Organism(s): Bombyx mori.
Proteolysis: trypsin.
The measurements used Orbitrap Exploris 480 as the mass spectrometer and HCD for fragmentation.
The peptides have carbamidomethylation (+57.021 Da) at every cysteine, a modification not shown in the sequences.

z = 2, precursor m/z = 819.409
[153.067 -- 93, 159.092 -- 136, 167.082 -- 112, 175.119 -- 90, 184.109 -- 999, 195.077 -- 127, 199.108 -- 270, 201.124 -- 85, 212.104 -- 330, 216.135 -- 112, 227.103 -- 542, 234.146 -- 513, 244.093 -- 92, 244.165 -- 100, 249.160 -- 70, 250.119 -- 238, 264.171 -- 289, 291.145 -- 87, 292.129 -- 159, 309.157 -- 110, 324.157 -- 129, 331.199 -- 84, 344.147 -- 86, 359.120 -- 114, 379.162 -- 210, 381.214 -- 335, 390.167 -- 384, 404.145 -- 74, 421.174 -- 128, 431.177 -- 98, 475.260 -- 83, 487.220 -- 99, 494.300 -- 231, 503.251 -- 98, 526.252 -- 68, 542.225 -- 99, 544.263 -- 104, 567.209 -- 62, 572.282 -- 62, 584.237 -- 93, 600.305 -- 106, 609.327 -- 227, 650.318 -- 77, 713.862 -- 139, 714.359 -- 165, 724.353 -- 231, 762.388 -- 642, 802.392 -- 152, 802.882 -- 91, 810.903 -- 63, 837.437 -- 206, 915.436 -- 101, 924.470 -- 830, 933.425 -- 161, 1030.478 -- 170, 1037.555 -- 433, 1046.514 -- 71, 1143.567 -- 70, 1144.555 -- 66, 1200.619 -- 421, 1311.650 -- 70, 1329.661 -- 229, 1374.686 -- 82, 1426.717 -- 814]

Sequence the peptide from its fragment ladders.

With a charge of 2+, the precursor at m/z 819.409 amounts to 1636.803 Da as a neutral molecule.

Series: y; read from: C-terminus; start: water plus a proton (19.018):
y2 234.146: +215.128 = a gap that could be K + S
y3 381.214: +147.068 = F
y4 494.300: +113.086 = L/I
y5 609.327: +115.027 = D
y6 724.353: +115.026 = D
y7 837.437: +113.084 = L/I
y8 924.470: +87.033 = S
y9 1037.555: +113.085 = L/I
y10 1200.619: +163.064 = Y
y11 1329.661: +129.042 = E
y12 1426.717: +97.056 = P
Between the last y ion and the whole peptide (MH+): 211.09 = a gap that could be N + P

b fragments, read from the N-terminus, starting with one proton (1.007):
b2 212.104: +211.097 = a gap that could be N + P
b3 309.157: +97.053 = P

Combined: <gap 211.097>PEYLSLDDLF<gap 215.128>. These steps give only the mass of each gap. Leu and Ile weigh the same, so both are written L.

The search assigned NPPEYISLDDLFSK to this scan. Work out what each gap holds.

Gap 211.097 -> NP (211.096)
Gap 215.128 -> SK (215.127)
The whole peptide comes to 1636.798 Da, against 1636.803 measured.

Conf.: 0.99
Peak annotations: {"184.109": "a2", "924.470": "y8", "1426.717": "y12", "762.388": "y13^2", "227.103": "internal PE", "234.146": "y2", "1037.555": "y9", "1200.619": "y10", "390.167": "internal PEY", "381.214": "y3", "212.104": "b2", "199.108": "internal PE-CO", "724.353": "y6", "494.300": "y4", "1329.661": "y11", "609.327": "y5", "837.437": "y7", "714.359": "y12^2 M+1", "292.129": "b3-NH3", "713.862": "y12^2", "324.157": "internal PPE", "421.174": "b4-NH3", "195.077": "b2-NH3", "216.135": "y2-H2O", "309.157": "b3", "600.305": "internal PPEYI", "487.220": "internal PPEY", "431.177": "internal SLDD", "503.251": "internal PEYI", "584.237": "b5-NH3", "291.145": "b3-H2O", "344.147": "internal LDD", "201.124": "internal IS", "1311.650": "y11-H2O", "810.903": "precursor-NH3^2"}